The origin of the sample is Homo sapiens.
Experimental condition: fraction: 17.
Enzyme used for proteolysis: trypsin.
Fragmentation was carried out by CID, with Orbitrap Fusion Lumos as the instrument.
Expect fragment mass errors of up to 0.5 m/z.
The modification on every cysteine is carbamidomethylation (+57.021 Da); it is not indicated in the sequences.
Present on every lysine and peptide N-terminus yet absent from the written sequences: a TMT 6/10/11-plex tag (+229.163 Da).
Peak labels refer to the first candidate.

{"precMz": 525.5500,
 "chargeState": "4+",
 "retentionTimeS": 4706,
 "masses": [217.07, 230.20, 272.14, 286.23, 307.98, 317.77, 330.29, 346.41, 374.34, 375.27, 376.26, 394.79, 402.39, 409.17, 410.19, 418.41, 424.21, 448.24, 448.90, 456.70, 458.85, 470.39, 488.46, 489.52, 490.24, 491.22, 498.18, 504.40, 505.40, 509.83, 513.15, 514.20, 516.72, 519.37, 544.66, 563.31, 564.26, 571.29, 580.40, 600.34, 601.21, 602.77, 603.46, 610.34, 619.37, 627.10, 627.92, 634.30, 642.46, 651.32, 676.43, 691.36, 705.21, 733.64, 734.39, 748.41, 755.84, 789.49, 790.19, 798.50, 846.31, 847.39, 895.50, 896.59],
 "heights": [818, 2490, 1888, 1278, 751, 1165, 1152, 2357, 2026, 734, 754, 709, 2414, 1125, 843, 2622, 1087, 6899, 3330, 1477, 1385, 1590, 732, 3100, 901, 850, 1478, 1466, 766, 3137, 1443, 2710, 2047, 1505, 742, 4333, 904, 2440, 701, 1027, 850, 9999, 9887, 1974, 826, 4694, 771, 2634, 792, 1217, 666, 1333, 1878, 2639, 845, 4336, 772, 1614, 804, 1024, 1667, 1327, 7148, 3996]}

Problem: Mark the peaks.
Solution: {"y2": 272.14, "y3": 409.17, "b7++": 424.21, "y7++": 448.24, "y11+++": 489.52, "b3": 563.31, "b3 iso1": 564.26, "b8++": 602.77, "y8++": 627.10, "b4": 634.30, "y5": 651.32, "y9++": 676.43, "b5": 691.36, "y10++": 705.21, "y11++": 733.64, "b6": 748.41, "b11++": 789.49, "y6": 798.50, "b12++": 846.31, "y7": 895.50, "y7 iso1": 896.59}

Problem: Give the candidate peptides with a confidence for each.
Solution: DAFAGGVKPFELHPR - near certain, 99%